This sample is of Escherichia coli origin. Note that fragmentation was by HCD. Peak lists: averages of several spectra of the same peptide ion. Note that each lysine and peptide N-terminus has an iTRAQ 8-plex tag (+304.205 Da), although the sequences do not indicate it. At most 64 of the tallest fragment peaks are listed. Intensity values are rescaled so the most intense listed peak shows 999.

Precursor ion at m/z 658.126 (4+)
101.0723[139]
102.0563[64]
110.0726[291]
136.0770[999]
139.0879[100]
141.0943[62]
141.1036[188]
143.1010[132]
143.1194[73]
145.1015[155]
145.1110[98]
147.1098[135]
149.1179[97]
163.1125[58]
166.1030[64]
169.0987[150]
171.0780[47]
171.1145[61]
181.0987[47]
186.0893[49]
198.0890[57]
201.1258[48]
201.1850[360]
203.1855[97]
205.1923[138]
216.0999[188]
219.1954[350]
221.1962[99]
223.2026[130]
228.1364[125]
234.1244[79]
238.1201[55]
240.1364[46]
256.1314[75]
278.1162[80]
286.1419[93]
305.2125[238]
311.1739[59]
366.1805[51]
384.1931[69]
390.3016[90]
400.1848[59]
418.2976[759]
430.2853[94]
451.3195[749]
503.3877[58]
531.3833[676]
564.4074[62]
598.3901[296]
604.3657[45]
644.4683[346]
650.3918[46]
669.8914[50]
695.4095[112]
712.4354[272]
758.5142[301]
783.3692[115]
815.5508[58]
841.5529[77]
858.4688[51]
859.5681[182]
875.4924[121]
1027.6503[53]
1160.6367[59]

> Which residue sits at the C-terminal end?
K = lysine.

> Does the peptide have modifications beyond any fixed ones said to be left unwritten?
None.

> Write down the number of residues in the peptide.
Number of residues: 19.

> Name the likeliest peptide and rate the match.
ILINTPASQGGIGDLYNFK
Conf.: 0.99

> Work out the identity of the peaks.
101.0723 immonium Q; 136.0770 immonium Y; 141.1036 internal PA-CO; 143.1194 internal GI-CO; 169.0987 internal PA; 171.1145 internal GI; 186.0893 internal QG; 198.0890 internal NT-H2O; 216.0999 internal NT; 228.1364 internal IN; 238.1201 internal PAS-H2O; 256.1314 internal PAS; 278.1162 internal YN; 286.1419 internal IGD; 305.2125 whole tag; 384.1931 internal NTPA; 390.3016 a1+; 418.2976 b1+; 451.3195 y1+; 503.3877 a2+; 531.3833 b2+; 598.3901 y2+; 644.4683 b3+; 695.4095 y3-NH3+; 712.4354 y3+; 758.5142 b4+; 841.5529 b5-H2O+; 858.4688 y4-NH3+; 859.5681 b5+; 875.4924 y4+; 1027.6503 b7+; 1160.6367 y7+

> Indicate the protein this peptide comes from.
Bifunctional aldehyde-alcohol dehydrogenase AdhE (adhE, P0A9Q7), residues 394 to 412.

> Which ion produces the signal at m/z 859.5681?
m/z 859.5681 corresponds to b5+, i.e. the first 5 residues (ILINT), charge 1+.